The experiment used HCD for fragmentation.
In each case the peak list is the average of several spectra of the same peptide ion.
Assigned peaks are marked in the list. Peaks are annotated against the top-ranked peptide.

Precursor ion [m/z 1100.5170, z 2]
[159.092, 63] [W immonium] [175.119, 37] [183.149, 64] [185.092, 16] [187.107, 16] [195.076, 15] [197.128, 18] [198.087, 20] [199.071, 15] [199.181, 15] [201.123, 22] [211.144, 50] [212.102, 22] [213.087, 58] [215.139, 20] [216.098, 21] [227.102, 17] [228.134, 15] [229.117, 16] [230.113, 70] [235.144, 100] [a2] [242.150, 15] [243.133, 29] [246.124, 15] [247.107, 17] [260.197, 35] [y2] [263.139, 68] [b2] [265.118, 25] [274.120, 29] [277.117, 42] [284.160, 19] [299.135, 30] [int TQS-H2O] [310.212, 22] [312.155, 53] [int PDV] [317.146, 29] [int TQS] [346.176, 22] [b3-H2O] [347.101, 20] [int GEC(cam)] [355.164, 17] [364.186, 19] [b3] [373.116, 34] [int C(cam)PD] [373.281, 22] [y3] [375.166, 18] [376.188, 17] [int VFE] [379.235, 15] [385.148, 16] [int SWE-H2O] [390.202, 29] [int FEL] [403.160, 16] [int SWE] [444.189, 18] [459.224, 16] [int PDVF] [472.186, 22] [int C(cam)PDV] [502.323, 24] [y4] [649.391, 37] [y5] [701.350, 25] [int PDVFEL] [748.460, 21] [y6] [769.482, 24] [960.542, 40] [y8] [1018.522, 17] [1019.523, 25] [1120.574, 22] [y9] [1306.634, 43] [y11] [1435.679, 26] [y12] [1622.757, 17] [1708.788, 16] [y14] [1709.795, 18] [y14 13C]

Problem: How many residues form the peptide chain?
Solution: 18 residues long.

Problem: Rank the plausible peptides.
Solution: VYTQSWEGEC(cam)PDVFELIK (confidence 0.99)

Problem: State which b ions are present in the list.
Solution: b2 and b3.

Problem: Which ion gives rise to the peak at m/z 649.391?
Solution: Peak m/z 649.391 -> y5: the last 5 residues (FELIK), charge 1+.

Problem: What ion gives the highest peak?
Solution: The ion a2 accounts for m/z 235.144: the first 2 residues (VY), charge 1+, minus CO.

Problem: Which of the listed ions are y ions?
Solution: y2, y3, y4, y5, y6, y8, y9, y11, y12 and y14.